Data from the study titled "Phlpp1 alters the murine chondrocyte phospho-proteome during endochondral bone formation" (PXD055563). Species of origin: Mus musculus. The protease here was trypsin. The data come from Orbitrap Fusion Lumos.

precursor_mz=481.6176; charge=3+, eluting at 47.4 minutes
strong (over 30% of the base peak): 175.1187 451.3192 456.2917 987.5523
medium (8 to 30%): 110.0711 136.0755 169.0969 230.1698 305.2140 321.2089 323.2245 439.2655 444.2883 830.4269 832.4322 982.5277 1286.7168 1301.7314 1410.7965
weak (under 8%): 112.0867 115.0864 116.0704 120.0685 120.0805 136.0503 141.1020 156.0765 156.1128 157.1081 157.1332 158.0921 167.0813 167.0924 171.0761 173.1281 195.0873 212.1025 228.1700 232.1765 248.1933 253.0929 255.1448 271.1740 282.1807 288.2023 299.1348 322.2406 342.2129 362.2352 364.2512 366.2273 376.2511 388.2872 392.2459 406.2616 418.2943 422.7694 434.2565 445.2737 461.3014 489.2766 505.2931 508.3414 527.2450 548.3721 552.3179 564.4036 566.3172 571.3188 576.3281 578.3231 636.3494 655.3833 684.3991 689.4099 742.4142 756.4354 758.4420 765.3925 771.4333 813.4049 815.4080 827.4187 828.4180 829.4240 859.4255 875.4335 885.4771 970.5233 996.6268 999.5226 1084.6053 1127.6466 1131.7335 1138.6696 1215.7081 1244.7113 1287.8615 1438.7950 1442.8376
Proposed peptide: (tmtpro)-RPNSIDPALR, 0.99
Elemental formula: C56[13C]7H108N18[15N]2O18 | Theoretical neutral mass: 1441.8326 Da | Precursor mass error: -1.1 ppm | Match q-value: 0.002 | Protein match: Transitional endoplasmic reticulum ATPase (Vcp, Q01853) | Protein positions: 349-358 | Protein's organism: Mus musculus | Neutral mass: 1441.831 Da | Specificity: one end was not made by the enzyme | Residues the ladder does not order: none
Assigned peaks: 112.0867 [imm(R-NH3)]; 157.1081 [y1-H2O]; 158.0921 [y1-NH3]; 175.1187 [y1]; 271.1740 [y2-NH3]; 282.1807 [int. PAL]; 288.2023 [y2]; 299.1348 [int. PNS]; 305.2140 [intact tag]; 342.2129 [y3-NH3]; 439.2655 [y4-NH3]; 456.2917 [y4]; 527.2450 [int. PNSID]; 571.3188 [y5]; 578.3231 [b8 2+]; 655.3833 [b3-NH3]; 684.3991 [y6]; 742.4142 [b4-NH3]; 771.4333 [y7]; 885.4771 [y8]; 970.5233 [b6-NH3]; 982.5277 [y9]; 987.5523 [b6]; 1084.6053 [b7]; 1442.8376 [parent]